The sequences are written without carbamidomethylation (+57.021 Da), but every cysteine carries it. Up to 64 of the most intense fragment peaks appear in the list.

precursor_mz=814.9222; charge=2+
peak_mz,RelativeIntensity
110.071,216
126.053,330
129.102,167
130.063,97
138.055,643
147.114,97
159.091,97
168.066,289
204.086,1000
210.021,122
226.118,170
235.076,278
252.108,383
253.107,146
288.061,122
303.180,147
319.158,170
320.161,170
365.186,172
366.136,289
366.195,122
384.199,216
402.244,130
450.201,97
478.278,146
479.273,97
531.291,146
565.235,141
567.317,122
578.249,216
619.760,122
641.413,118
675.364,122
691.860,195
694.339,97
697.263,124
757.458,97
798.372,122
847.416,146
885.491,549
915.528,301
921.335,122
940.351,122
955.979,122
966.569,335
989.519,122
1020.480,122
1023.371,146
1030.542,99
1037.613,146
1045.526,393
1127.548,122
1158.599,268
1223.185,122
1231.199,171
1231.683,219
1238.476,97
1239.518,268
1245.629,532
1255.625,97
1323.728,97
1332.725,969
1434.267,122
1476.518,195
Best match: VFHSLCPISWVQR
Reliability: 0.99
Chemical formula: C75H113N21O18S; Monoisotopic mass: 1627.8293 Da; Precursor error: +0.3 ppm; Cleavages seen: 8 of 12; Source protein: Cytochrome c oxidase subunit (COX6B2, A0A8D0ZCX2); Protein's organism: Sus scrofa; Neutral mass: 1627.830 Da; Residues whose order the peaks leave open: V1-F2, P7-I8, S9-W10, Q12-R13
Peak assignments: 885.491 [y7]; 1245.629 [y10]; 1045.526 [y8]; 1158.599 [y9]; 384.199 [b3]; 110.071 [imm. H]; 691.860 [y11^2]; 303.180 [y2]; 402.244 [y3]; 366.195 [b3-H2O]; 675.364 [y5]; 159.091 [imm. W]

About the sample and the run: organism=Sus scrofa domesticus. Sample details: material: spermatozoa. The sample was digested using trypsin. The instrument in this experiment was TripleTOF 5600.